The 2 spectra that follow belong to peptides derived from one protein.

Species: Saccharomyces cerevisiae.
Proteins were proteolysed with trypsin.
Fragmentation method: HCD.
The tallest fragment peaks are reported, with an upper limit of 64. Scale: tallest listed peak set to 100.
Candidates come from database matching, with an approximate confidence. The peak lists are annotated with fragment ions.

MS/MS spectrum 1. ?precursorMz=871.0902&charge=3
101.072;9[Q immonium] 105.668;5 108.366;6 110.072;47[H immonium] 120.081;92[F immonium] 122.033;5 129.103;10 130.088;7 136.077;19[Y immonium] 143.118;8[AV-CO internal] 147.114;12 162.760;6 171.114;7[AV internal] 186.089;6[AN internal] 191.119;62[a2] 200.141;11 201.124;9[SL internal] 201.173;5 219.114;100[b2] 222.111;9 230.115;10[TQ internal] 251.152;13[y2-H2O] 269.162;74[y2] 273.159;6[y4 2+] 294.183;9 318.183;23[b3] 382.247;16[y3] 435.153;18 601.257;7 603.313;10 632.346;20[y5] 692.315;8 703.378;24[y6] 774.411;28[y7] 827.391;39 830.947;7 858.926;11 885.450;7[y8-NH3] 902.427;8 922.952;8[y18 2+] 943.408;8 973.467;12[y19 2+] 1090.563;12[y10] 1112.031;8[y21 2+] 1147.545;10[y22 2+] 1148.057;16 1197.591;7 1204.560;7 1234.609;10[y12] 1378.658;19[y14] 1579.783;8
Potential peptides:
1. FAVANYTEHSLGSGSSTQAASYIHL, very high, 99%

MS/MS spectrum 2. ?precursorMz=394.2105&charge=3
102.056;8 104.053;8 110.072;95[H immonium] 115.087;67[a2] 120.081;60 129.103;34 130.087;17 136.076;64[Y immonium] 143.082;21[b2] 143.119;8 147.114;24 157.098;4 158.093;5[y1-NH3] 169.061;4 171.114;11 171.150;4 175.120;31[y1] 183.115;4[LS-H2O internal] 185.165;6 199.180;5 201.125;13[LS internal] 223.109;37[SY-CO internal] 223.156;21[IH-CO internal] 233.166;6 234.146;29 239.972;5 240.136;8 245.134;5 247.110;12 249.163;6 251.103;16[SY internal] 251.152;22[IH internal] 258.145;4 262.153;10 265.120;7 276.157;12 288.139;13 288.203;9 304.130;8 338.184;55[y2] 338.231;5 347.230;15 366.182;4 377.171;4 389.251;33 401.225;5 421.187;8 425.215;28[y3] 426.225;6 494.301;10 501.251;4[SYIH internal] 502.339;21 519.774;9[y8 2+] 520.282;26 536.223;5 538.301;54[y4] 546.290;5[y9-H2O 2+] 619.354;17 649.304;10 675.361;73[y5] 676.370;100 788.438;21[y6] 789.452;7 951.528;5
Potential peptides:
1. AASYIHLSYR, very high, 99%

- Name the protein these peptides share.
  2-isopropylmalate synthase (LEU4, P06208).

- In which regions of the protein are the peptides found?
  FAVANYTEHSLGSGSSTQAASYIHL (533-557), AASYIHLSYR (551-560).

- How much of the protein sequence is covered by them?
  Residue count: 28 covered of 619 total (5%).